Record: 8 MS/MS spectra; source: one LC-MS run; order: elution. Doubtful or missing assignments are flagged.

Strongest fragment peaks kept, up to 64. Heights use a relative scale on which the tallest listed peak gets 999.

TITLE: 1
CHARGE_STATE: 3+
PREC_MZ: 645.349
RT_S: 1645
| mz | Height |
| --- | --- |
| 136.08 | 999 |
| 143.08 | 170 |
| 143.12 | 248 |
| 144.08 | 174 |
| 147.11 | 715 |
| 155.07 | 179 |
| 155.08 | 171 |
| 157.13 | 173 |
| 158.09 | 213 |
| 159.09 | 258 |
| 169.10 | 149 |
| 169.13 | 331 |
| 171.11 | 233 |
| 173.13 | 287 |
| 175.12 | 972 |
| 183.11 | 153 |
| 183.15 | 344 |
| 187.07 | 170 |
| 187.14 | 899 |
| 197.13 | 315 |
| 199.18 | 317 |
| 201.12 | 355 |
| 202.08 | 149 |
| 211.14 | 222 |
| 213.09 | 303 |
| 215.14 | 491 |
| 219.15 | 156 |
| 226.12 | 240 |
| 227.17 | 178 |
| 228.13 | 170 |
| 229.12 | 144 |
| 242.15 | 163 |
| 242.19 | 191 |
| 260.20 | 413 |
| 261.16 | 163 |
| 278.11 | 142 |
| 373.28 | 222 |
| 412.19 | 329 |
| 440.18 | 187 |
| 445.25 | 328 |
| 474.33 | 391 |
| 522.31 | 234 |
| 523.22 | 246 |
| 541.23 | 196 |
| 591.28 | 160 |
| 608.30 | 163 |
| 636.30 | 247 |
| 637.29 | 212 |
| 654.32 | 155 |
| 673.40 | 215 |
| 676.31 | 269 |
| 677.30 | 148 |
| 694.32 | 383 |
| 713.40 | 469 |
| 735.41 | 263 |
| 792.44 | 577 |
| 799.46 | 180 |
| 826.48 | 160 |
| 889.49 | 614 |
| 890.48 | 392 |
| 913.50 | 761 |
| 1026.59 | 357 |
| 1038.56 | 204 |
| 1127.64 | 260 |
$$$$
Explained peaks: 136.08 -> immonium Y; 147.11 -> y1; 187.14 -> y3^2+; 202.08 -> b2; 242.19 -> y2-18; 260.20 -> y2; 373.28 -> y3; 440.18 -> internal-INN[Ammonia-loss]D; 474.33 -> y4; 676.31 -> b6-18; 677.30 -> b6-17; 694.32 -> b6; 799.46 -> y7; 913.50 -> y8; 1026.59 -> y9; 1127.64 -> y10
Sequence: NSKYNSLTINN[Ammonia-loss]DITLLK
Match confidence: 0.55
Other candidates: NSKYNSLTIN[Ammonia-loss]NDITLLK - 0.15; other - 0.30

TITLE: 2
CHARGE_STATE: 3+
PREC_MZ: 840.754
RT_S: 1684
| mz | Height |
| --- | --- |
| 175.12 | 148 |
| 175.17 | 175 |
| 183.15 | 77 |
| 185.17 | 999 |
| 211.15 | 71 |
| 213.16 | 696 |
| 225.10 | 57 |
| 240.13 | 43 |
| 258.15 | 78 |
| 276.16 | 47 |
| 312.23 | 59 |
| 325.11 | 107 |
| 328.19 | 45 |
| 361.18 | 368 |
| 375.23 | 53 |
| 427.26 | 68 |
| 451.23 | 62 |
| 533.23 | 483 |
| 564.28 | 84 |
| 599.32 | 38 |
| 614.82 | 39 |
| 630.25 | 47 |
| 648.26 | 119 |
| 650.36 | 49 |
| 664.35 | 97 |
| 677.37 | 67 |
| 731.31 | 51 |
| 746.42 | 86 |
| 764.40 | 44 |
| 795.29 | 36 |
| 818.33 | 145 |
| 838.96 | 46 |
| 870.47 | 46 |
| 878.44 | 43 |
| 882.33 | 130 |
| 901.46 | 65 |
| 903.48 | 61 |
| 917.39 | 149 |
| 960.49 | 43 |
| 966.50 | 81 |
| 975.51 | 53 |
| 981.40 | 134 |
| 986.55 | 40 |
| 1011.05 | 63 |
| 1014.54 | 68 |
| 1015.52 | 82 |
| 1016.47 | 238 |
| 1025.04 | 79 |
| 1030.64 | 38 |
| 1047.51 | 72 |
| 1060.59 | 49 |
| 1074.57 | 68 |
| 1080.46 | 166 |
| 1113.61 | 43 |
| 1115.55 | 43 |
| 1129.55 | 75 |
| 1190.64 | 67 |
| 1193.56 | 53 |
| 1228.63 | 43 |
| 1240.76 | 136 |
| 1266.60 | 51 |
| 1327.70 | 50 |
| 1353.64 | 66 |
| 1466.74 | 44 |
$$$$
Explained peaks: 175.12 -> y1; 183.15 -> internal-PL-28; 185.17 -> a2; 211.15 -> internal-PL; 213.16 -> b2; 225.10 -> internal-SH; 312.23 -> b3; 328.19 -> internal-IVD; 361.18 -> y3; 427.26 -> b4; 533.23 -> y5; 564.28 -> internal-PLSHE; 630.25 -> y6-18; 648.26 -> y6; 664.35 -> b12^2+; 677.37 -> internal-PLSHEI; 795.29 -> y7; 818.33 -> y8-64; 882.33 -> y8; 917.39 -> y9-64; 981.40 -> y9; 1047.51 -> y19^2+; 1080.46 -> y10; 1129.55 -> y11-64; 1190.64 -> b11; 1193.56 -> y11; 1327.70 -> b12; 1353.64 -> y13-64; 1466.74 -> y14-64
Sequence: VIVDPLSHEISHIVVSM[Oxidation]N[Deamidated]GDGER
Match confidence: 0.99
Calculated mass: 2519.2326 Da
Source protein: Putative Quinol-cytochrome c reductase, FeS subunit, modulated with PRC-barrel (Modular protein) (NITMOv2_0734, A0A0K2G8A8)

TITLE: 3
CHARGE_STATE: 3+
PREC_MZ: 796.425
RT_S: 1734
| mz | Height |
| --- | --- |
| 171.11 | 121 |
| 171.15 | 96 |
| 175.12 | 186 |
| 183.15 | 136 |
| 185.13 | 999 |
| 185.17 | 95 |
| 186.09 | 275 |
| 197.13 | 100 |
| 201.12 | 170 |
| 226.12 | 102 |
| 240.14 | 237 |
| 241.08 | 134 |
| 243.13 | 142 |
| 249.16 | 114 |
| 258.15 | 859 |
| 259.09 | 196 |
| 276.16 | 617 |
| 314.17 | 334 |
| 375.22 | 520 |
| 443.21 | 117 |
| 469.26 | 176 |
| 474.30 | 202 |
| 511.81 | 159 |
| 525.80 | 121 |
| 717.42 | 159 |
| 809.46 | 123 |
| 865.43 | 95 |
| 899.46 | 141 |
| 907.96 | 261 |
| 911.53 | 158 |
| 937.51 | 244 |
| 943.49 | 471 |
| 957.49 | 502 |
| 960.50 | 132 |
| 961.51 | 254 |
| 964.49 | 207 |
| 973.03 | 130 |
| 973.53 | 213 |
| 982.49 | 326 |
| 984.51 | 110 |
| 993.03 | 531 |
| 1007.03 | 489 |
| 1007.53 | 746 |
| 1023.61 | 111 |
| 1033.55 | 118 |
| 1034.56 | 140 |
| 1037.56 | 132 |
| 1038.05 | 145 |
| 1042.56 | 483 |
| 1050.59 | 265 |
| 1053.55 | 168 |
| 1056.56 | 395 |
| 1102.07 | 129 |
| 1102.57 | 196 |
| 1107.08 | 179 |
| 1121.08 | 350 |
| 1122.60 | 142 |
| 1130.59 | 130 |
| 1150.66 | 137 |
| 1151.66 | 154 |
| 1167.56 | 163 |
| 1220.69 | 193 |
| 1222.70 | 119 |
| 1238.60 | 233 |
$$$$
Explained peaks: 171.11 -> internal-VA; 185.13 -> b2; 186.09 -> internal-AN; 241.08 -> internal-EE-18; 243.13 -> internal-LE; 258.15 -> y2-18; 259.09 -> internal-EE; 276.16 -> y2; 314.17 -> b3; 375.22 -> y3; 443.21 -> b4; 469.26 -> b8^2+; 474.30 -> y4; 525.80 -> b9^2+; 717.42 -> y7; 809.46 -> b7; 907.96 -> b18^2+; 937.51 -> b8; 957.49 -> b19^2+; 973.03 -> y19^2+; 973.53 -> y19^2+ M+1; 982.49 -> y10; 1007.03 -> b20^2+; 1007.53 -> b20^2+ M+1; 1037.56 -> y20^2+; 1050.59 -> b9; 1056.56 -> b21^2+; 1102.07 -> y21^2+; 1102.57 -> y21^2+ M+1; 1121.08 -> b22^2+; 1167.56 -> y12; 1220.69 -> b11; 1238.60 -> y13
Sequence: ALEEPIRQIVANAGGEGSVVVEK + a sodium ion in place of a proton (+21.982 Da) (site open)
Match confidence: 0.90
Source protein: Chaperonin GroEL (groEL, A0A0K2G9S5)

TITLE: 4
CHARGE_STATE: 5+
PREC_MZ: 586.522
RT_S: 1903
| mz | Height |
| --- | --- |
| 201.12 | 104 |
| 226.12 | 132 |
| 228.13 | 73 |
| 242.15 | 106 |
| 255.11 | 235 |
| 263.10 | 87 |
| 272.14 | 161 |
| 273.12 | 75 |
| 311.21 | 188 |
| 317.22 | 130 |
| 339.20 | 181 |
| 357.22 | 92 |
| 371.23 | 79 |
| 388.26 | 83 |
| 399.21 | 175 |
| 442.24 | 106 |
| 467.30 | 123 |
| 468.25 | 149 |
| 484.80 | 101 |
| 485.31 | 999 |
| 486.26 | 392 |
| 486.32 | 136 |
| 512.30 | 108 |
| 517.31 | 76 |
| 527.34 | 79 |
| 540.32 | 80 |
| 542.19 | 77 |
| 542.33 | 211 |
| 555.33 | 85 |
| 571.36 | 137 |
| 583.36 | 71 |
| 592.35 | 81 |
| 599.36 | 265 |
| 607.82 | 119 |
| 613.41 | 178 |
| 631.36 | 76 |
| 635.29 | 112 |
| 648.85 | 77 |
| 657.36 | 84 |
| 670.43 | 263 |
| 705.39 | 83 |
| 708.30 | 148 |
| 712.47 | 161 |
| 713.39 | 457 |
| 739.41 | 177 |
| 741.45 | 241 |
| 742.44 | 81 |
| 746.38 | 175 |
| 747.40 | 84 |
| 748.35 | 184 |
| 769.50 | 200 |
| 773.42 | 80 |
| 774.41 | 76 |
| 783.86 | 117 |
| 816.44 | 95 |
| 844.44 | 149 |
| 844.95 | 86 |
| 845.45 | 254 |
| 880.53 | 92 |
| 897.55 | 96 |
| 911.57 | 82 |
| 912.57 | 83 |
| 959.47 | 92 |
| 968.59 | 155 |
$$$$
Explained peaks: 226.12 -> internal-PAG; 228.13 -> internal-IN; 242.15 -> internal-AGL; 255.11 -> b2-17; 263.10 -> internal-FD; 272.14 -> b2; 273.12 -> internal-SGQ; 317.22 -> y3; 339.20 -> internal-PAGL; 357.22 -> a3; 371.23 -> y4-17; 388.26 -> y4; 468.25 -> b4-18; 484.80 -> y9^2+; 485.31 -> y5; 540.32 -> y10-17^2+; 571.36 -> a5; 599.36 -> b5; 607.82 -> b10^2+; 648.85 -> b11-17^2+; 657.36 -> b11^2+; 670.43 -> y6; 705.39 -> b12-17^2+; 713.39 -> b6; 739.41 -> y20^3+; 769.50 -> y7; 816.44 -> a7; 844.44 -> b7; 844.95 -> b14^2+; 880.53 -> y8-17; 897.55 -> y8; 968.59 -> y9
Sequence: DRLTINMVDRVLFDSGQAQVK[Carbamidomethyl]PAGLK
Match confidence: 0.70
Other candidates: other - 0.30

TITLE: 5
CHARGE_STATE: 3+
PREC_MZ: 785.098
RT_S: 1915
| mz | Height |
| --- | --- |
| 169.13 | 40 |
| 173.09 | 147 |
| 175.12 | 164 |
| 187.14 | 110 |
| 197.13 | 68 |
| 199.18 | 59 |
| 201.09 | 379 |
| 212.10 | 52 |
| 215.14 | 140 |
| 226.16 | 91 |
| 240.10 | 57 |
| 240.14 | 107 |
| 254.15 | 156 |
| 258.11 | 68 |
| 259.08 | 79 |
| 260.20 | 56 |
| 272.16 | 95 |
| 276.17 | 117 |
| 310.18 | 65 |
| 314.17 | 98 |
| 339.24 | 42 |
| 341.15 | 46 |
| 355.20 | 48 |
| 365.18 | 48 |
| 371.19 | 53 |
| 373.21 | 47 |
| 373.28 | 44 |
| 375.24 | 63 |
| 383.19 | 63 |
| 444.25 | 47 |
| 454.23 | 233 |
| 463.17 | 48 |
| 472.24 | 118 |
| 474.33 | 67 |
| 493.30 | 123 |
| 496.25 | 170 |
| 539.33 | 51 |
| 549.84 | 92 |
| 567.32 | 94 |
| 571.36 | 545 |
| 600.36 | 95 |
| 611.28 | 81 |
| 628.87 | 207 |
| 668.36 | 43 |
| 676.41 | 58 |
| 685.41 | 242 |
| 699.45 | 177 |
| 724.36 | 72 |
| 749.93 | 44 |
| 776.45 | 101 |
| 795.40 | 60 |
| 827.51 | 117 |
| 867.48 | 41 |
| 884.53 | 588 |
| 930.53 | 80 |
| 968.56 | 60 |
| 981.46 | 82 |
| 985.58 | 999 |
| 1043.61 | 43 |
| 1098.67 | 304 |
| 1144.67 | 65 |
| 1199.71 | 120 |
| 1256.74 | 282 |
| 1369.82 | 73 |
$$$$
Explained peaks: none made
Sequence: unassigned

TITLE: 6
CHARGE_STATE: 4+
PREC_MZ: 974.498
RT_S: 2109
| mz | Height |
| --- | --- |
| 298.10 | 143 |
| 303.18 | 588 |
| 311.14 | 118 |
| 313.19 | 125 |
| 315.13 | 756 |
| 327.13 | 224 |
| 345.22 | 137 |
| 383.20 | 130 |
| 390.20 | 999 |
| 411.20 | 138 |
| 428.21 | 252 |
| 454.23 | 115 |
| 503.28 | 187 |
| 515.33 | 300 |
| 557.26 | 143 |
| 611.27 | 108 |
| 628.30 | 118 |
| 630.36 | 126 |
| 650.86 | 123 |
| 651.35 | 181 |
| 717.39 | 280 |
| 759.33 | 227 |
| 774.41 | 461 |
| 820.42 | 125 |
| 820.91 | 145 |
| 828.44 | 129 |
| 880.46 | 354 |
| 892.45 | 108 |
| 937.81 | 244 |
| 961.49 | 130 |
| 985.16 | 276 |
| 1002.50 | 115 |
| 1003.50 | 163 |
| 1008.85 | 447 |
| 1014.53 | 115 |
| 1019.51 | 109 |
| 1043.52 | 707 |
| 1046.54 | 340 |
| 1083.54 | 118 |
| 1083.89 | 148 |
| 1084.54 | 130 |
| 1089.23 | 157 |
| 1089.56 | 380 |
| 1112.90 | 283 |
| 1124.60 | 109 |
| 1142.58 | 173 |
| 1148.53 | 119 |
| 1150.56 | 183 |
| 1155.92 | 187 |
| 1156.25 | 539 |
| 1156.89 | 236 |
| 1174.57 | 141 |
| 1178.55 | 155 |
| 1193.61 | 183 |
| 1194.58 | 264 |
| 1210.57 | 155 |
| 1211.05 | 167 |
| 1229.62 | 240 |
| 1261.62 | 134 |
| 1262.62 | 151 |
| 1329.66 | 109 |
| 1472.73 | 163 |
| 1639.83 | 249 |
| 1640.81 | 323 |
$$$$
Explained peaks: 298.10 -> b3-17; 303.18 -> y2; 313.19 -> internal-AQL; 315.13 -> b3; 411.20 -> b4-17; 428.21 -> b4; 557.26 -> b5; 611.27 -> b6-17; 628.30 -> b6; 650.86 -> y12^2+; 651.35 -> y12^2+ M+1; 774.41 -> y7; 937.81 -> y27^3+; 961.49 -> y28^3+; 985.16 -> y29^3+; 1008.85 -> y30^3+; 1046.54 -> y31^3+; 1089.23 -> y32^3+; 1089.56 -> y32^3+ M+1; 1112.90 -> y33^3+; 1155.92 -> y34^3+; 1156.25 -> y34^3+ M+1; 1193.61 -> y35^3+; 1229.62 -> y24^2+
Sequence: NAELEAQLAAAHSEASGLLTASGERDRLAADLSAAEQR via the M+2 peak
Match confidence: 0.85
Other candidates: NAELEAQ[Deamidated]LAAAHSEASGLLTASGERDRLAADLSAAEQR via the M+1 peak - 0.05
Calculated mass: 3891.9311 Da
Source protein: Putative Outer membrane protein, OmpA/MotB family (NITMOv2_0198, A0A0K2G6R5)

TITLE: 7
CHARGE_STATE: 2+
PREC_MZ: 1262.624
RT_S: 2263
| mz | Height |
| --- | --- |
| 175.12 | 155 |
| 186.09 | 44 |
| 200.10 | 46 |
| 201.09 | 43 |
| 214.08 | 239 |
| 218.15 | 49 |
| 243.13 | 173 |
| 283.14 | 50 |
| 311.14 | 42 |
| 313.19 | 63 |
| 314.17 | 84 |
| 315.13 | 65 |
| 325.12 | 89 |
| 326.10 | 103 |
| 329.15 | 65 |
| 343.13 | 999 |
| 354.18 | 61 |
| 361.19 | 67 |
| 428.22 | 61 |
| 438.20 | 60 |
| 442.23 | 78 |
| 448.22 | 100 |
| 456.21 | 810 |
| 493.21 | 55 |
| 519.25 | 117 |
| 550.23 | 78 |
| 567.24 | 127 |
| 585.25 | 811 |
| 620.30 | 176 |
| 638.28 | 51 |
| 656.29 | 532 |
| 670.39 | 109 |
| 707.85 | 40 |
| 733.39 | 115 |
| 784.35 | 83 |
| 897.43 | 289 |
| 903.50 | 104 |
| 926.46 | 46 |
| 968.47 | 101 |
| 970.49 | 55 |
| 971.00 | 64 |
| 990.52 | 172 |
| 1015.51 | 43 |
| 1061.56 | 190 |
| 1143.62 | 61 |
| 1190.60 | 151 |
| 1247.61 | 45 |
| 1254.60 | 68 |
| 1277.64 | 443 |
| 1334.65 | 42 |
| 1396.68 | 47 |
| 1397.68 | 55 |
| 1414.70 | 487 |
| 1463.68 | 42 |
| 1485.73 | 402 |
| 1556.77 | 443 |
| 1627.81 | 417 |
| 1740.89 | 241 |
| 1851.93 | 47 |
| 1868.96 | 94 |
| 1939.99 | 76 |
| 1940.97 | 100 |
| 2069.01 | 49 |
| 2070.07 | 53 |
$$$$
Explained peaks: 175.12 -> y1; 186.09 -> a2; 200.10 -> internal-AQ; 201.09 -> internal-AE; 214.08 -> b2; 243.13 -> internal-EL; 311.14 -> internal-EAQ-18; 313.19 -> internal-AQL; 314.17 -> internal-AEL; 315.13 -> a3; 325.12 -> b3-18; 326.10 -> b3-17; 329.15 -> internal-EAQ; 343.13 -> b3; 361.19 -> y3; 428.22 -> a4; 438.20 -> b4-18; 442.23 -> internal-LEAQ; 448.22 -> y4; 456.21 -> b4; 519.25 -> y5; 567.24 -> b5-18; 585.25 -> b5; 620.30 -> y6; 638.28 -> b6-18; 656.29 -> b6; 707.85 -> y14^2+; 733.39 -> y7; 784.35 -> b7; 897.43 -> b8; 903.50 -> y9; 926.46 -> y19-17^2+; 968.47 -> b9; 970.49 -> y20^2+; 990.52 -> y10; 1061.56 -> y11; 1190.60 -> y12; 1247.61 -> b12; 1277.64 -> y13; 1334.65 -> b13; 1396.68 -> y14-18; 1397.68 -> y14-17; 1414.70 -> y14; 1463.68 -> b14; 1485.73 -> y15; 1556.77 -> y16; 1627.81 -> y17; 1740.89 -> y18; 1851.93 -> y19-17; 1868.96 -> y19; 1939.99 -> y20
Sequence: [Formyl]-NAELEAQLAAAHSEASGLLTASGER
Match confidence: 0.90
Calculated mass: 2523.2201 Da
Source protein: Putative Outer membrane protein, OmpA/MotB family (NITMOv2_0198, A0A0K2G6R5)

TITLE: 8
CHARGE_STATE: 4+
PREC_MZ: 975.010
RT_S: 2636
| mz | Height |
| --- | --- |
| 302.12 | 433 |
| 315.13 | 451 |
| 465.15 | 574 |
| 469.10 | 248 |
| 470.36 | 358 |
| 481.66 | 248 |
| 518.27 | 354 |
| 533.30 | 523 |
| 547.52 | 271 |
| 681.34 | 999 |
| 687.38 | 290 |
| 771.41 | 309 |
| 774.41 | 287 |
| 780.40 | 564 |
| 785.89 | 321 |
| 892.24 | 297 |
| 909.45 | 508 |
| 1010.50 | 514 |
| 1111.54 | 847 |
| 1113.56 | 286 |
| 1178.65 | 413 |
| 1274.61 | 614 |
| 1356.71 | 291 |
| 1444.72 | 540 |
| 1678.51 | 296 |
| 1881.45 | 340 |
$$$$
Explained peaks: 302.12 -> internal-WD; 315.13 -> internal-DAQ; 518.27 -> y4; 681.34 -> y5; 780.40 -> y6; 909.45 -> y7; 1010.50 -> y8; 1111.54 -> y9; 1274.61 -> y10; 1444.72 -> y12
Sequence: GAEDAQQLVKDLWDLTVLLDNLGLYTTEVYQQSR via the M+2 peak
Match confidence: 0.55
Other candidates: other - 0.45

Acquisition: Material from Nitrospira moscoviensis was analysed. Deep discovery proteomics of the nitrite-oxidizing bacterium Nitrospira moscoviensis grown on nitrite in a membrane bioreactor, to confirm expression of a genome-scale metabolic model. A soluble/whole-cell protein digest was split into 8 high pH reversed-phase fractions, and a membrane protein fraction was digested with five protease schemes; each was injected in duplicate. Conditions of this sample: strain: M-1; genome: NZ_CP011801.1; material: cells; medium: NOB mineral salts medium with nitrite; setting: membrane bioreactor, steady state; extract: membrane protein fraction (DDM solubilised). Digestion protease: trypsin. Instrument: Q Exactive.